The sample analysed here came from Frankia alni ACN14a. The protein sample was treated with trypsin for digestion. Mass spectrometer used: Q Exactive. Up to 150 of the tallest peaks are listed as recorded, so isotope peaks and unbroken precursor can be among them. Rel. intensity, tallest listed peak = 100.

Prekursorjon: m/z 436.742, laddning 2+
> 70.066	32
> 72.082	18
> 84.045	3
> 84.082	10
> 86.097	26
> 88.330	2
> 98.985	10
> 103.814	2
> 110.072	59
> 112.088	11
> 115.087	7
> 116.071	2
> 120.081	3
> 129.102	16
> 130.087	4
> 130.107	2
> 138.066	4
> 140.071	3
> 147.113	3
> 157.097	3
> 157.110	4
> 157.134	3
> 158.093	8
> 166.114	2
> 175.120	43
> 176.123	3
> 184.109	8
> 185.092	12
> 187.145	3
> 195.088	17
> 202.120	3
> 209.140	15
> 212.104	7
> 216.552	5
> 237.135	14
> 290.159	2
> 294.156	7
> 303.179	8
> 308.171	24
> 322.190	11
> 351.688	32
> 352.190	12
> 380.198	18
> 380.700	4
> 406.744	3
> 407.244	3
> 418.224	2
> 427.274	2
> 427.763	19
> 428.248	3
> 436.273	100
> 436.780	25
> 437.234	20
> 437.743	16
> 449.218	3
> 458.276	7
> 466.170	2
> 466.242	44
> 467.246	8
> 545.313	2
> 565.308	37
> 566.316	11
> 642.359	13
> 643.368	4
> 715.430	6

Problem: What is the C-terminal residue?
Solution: Arginine (R).

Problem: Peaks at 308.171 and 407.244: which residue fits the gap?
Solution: The step is 99.073; valine (V) has residue mass 99.068 and matches it.

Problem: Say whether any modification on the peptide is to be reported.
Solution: No.

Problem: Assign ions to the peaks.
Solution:
175.12,y1 +R
303.18,y3 +GA
466.24,y4 +Y
565.31,y5 +V
351.69,y6^2 +H
380.20,y7^2 +G
308.17,b3 +LGH
407.24,b4 +V
157.11,y1-18
158.09,y1-17
449.22,y4-17
290.16,b3-18
195.09,GH internal
209.14,HV-28 internal
237.14,HV internal
294.16,GHV internal
72.08,imm V
86.10,imm L/I
110.07,imm H
112.09,imm R-17
176.12,y1 isotope
352.19,y6^2 isotope
380.70,y7^2 isotope
467.25,y4 isotope
566.32,y5 isotope

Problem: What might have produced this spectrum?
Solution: LGHVYGAR 99%

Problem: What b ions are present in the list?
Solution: b3 and b4.

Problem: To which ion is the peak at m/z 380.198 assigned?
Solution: What appears at m/z 380.198 is y7^2, namely the last 7 residues (GHVYGAR), charge 2+.